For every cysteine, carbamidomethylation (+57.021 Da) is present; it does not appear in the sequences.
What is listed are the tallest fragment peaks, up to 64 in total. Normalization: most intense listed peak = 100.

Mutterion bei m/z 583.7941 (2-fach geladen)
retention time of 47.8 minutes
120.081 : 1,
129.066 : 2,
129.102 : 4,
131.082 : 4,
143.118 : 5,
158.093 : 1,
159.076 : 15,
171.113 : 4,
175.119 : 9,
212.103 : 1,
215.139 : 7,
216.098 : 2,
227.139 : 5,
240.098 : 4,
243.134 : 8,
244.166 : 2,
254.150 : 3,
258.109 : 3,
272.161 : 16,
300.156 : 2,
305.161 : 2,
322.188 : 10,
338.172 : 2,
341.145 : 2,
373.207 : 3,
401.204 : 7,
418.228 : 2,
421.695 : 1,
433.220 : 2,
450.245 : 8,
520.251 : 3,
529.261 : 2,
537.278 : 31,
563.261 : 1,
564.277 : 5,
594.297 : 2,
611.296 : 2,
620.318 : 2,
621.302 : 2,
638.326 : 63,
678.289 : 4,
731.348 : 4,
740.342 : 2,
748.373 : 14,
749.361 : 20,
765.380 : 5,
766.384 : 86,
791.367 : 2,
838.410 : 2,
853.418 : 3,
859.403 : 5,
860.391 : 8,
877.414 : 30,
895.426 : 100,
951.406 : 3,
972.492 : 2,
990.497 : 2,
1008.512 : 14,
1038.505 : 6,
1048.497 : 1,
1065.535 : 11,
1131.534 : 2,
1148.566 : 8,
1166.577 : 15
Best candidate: TGLEQTSQFR
Match confidence: 0.99
Lower-ranked matches: none
Modifications: none
Molecular formula: C49H79N15O18
Calculated monoisotopic mass: 1165.5728 Da
Precursor mass error: +0.8 ppm
Share of listed intensity explained: 86%
Bond coverage: 9 of 9
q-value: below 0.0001
From protein: N-acetyltransferase domain-containing protein (g.11303, A0A1B6GLA4)
Position in protein: 173-182
Observed mass: 1165.574 Da
Identified fragments:
- 895.43: y7
- 766.38: y6
- 638.33: y5
- 537.28: y4
- 877.41: y7-18
- 749.36: y6-17
- 272.16: b3
- 1166.58: p
- 159.08: b2
- 748.37: y6-18
- 1008.51: y8
- 1065.54: y9
- 322.19: y2
- 175.12: y1
- 450.25: y3
- 243.13: LE internal
- 215.14: LE-28 internal
- 401.20: b4
- 143.12: GL-28 internal
- 240.10: EQ-18 internal
- 171.11: GL internal
- 131.08: a2
- 254.15: b3-18
- 373.21: a4
- 520.25: y4-17
- 258.11: EQ internal
- 305.16: y2-17
- 620.32: y5-18
- 244.17: a3
- 621.30: y5-17
- 216.10: SQ internal
- 300.16: GLE internal
- 990.50: y8-18
- 433.22: y3-17
- 529.26: b5
- 120.08: imm F
- 1048.50: y9-17
- 158.09: y1-17
Apparently also in the isolation window: KGQLELYCR (2+, m/z 583.80): y4 611.30, y5 740.34, y6 853.42, y8 1038.51

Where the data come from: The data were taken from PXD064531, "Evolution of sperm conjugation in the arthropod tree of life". Recorded for this sample: organism: Cuerna striata; material: spermatostyles (pooled from several males); extract: SDS-PAGE gel slice, in-gel tryptic digest; fraction: gel slice 2. The proteins were cleaved with trypsin. The spectra were recorded on Orbitrap Fusion Lumos.